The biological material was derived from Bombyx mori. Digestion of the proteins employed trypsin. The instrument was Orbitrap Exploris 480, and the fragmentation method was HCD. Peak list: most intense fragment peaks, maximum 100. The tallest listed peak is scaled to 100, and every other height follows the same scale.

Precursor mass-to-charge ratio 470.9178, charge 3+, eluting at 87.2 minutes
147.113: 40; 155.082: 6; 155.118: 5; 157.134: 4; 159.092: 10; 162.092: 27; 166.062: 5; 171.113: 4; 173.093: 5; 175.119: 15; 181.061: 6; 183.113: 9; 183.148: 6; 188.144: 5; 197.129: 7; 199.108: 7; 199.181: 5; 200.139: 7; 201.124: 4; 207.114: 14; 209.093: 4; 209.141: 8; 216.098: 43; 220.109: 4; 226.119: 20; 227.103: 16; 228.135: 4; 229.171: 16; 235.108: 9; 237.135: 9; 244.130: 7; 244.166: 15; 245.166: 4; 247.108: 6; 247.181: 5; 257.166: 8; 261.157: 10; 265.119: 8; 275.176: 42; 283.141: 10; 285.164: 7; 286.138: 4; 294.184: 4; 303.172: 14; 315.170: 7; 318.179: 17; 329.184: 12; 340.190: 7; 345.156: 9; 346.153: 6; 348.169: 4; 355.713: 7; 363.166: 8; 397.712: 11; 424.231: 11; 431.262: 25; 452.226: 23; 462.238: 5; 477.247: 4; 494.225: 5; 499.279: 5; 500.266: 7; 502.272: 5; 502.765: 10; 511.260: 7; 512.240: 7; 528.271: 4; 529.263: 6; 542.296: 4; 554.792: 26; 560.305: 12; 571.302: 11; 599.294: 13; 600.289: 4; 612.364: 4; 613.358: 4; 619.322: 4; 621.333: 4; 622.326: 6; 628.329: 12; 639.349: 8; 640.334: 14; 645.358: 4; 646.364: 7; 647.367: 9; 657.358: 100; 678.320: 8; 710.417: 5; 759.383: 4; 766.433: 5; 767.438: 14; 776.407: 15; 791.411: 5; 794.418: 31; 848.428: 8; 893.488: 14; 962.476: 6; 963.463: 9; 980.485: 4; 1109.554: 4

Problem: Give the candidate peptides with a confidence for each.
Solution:
1. [Acetyl]-IFSQVHPELGNK, 85%

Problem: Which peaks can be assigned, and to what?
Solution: 147.11 is y(1); 171.11 is int LG; 199.11 is int PE-CO; 200.14 is int QV-CO; 207.11 is int FS-CO; 209.09 is int PE-H2O; 209.14 is int VH-CO; 216.10 is int SQ; 227.10 is int PE; 228.14 is int QV; 235.11 is int FS; 237.14 is int VH; 244.13 is y(2)-NH3; 261.16 is y(2); 275.18 is a(2); 285.16 is b(2)-H2O; 303.17 is b(2); 315.17 is int SQV; 318.18 is y(3); 329.18 is y(6) 2+; 340.19 is int PEL; 345.16 is int FSQ-H2O; 363.17 is int FSQ; 397.71 is y(7) 2+; 431.26 is y(4); 452.23 is int SQVH; 462.24 is int FSQV; 477.25 is int HPEL; 502.27 is y(9)-H2O 2+; 502.77 is y(9)-NH3 2+; 542.30 is y(5)-H2O; 554.79 is y(10) 2+; 560.31 is y(5); 619.32 is y(11)-H2O 2+; 628.33 is y(11) 2+; 639.35 is y(6)-H2O; 640.33 is y(6)-NH3; 657.36 is y(6); 776.41 is y(7)-H2O; 794.42 is y(7); 893.49 is y(8); 962.48 is b(8)-H2O; 963.46 is b(8)-NH3; 980.49 is b(8)

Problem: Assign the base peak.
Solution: You are looking at y(6) at m/z 657.358, which corresponds to the last 6 residues (PELGNK), charge 1+.

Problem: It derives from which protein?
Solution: Catalase (CAT, Q68AP5), residues 481 to 492 (shared; other genes: 1).

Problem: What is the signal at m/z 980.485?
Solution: The ion b(8) gives the peak at m/z 980.485; it corresponds to the first 8 residues (IFSQVHPE), charge 1+.

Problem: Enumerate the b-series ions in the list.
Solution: b2 and b8.